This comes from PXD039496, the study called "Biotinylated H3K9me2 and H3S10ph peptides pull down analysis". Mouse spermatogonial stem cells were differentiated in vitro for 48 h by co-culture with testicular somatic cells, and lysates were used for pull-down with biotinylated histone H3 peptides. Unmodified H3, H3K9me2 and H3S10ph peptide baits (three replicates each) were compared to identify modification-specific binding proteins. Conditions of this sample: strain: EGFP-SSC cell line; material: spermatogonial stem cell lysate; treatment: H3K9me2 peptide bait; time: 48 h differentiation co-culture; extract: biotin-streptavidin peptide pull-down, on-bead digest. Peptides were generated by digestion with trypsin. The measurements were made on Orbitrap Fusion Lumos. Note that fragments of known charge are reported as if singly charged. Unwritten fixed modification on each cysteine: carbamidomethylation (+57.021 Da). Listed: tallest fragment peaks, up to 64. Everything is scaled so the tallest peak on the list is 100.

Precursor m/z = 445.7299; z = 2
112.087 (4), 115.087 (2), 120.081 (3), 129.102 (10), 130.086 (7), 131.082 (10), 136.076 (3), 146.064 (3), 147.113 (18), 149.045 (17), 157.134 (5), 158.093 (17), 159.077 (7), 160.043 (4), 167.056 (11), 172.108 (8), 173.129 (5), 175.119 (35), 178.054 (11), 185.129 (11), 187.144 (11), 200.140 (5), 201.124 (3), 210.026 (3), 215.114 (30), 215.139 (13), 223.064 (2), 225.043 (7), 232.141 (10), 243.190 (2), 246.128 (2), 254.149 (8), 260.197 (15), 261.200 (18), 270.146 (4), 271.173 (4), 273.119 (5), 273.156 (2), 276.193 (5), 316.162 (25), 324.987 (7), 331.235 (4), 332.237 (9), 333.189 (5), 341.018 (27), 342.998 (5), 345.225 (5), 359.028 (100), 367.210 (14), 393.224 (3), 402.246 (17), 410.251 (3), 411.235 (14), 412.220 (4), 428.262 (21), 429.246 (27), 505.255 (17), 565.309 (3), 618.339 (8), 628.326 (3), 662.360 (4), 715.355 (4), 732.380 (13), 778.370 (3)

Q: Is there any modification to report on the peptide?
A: Nope.

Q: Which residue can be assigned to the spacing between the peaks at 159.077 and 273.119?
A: A residue mass of 114.043, that of asparagine (N), matches the observed gap of 114.042.

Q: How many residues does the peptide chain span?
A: Its length is 8 residues.

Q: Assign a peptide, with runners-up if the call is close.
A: SANICIGR - 99%

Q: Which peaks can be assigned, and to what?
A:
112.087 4 imm. R-NH3
115.087 2 unassigned
120.081 3 unassigned
129.102 10 unassigned
130.086 7 unassigned
131.082 10 a2
136.076 3 unassigned
146.064 3 unassigned
147.113 18 unassigned
149.045 17 unassigned
157.134 5 unassigned
158.093 17 y1-NH3
159.077 7 b2
160.043 4 unassigned
167.056 11 unassigned
172.108 8 unassigned
173.129 5 unassigned
175.119 35 y1
178.054 11 unassigned
185.129 11 unassigned
187.144 11 unassigned
200.140 5 unassigned
201.124 3 unassigned
210.026 3 unassigned
215.114 30 y2-NH3
215.139 13 unassigned
223.064 2 unassigned
225.043 7 unassigned
232.141 10 y2
243.190 2 unassigned
246.128 2 unassigned
254.149 8 unassigned
260.197 15 unassigned
261.200 18 unassigned
270.146 4 unassigned
271.173 4 unassigned
273.119 5 b3
273.156 2 unassigned
276.193 5 unassigned
316.162 25 unassigned
324.987 7 unassigned
331.235 4 unassigned
332.237 9 unassigned
333.189 5 unassigned
341.018 27 unassigned
342.998 5 unassigned
345.225 5 y3
359.028 100 unassigned
367.210 14 unassigned
393.224 3 unassigned
402.246 17 unassigned
410.251 3 unassigned
411.235 14 unassigned
412.220 4 unassigned
428.262 21 unassigned
429.246 27 unassigned
505.255 17 y4
565.309 3 unassigned
618.339 8 y5
628.326 3 unassigned
662.360 4 unassigned
715.355 4 y6-NH3
732.380 13 y6
778.370 3 unassigned